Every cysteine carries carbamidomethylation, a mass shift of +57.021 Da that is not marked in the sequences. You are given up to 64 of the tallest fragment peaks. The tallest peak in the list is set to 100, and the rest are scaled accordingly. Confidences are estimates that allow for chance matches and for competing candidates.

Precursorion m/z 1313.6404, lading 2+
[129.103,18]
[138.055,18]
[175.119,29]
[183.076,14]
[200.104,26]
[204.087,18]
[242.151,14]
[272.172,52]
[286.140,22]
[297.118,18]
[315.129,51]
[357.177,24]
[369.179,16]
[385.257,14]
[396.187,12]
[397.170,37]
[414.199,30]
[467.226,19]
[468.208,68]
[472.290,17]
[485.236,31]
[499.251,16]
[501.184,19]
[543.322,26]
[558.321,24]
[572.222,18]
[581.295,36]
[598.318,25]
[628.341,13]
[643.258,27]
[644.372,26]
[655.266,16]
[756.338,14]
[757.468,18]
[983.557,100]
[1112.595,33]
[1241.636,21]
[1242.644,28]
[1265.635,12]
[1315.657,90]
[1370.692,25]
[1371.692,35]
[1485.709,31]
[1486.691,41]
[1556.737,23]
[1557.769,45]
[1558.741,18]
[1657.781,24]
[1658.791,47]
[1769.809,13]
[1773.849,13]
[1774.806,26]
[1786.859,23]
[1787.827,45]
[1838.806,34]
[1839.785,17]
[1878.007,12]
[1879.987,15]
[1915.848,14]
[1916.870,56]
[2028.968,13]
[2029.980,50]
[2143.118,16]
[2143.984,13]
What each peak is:
y1: 175.12
b2-NH3: 183.08
b2: 200.10
y2: 272.17
ADV internal: 286.14
b3-H2O: 297.12
b3: 315.13
ADVA internal: 357.18
y3: 385.26
b4-H2O: 396.19
b4-NH3: 397.17
b4: 414.20
b5-H2O: 467.23
b5-NH3: 468.21
y4: 472.29
b5: 485.24
y5: 543.32
b6-NH3: 581.30
b6: 598.32
y6: 644.37
y7: 757.47
y9: 983.56
y10: 1112.60
y11: 1241.64
y11 iso1: 1242.64
y12: 1370.69
y12 iso1: 1371.69
y13: 1485.71
y14: 1556.74
y15: 1657.78
y15 iso1: 1658.79
y16-NH3: 1769.81
y16: 1786.86
y17: 1915.85
y18: 2028.97
Proposed peptides:
1. QADVALLEETADEEEPELTASLPR (99%)
Molecular formula: C111H180N28O45; Intensity explained: 58%; Bond coverage: 21 of 23; Protein match: E3 ubiquitin-protein ligase TRIM32 (TRIM32, Q13049); Residues: 248-271; Protein's organism: Homo sapiens; Precursor neutral mass: 2625.266 Da

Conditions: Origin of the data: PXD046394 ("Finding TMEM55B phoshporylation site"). Biological source: Homo sapiens. Sample conditions: strain: U2OS; material: cells; genotype: TMEM55B wild type-GFP expression (adenovirus); treatment: sodium arsenite; dose: 300 µM; time: 2 h; extract: GFP pull-down, gel band, chymotrypsin digest. Precursors were fragmented using HCD; instrument: Orbitrap Fusion Lumos.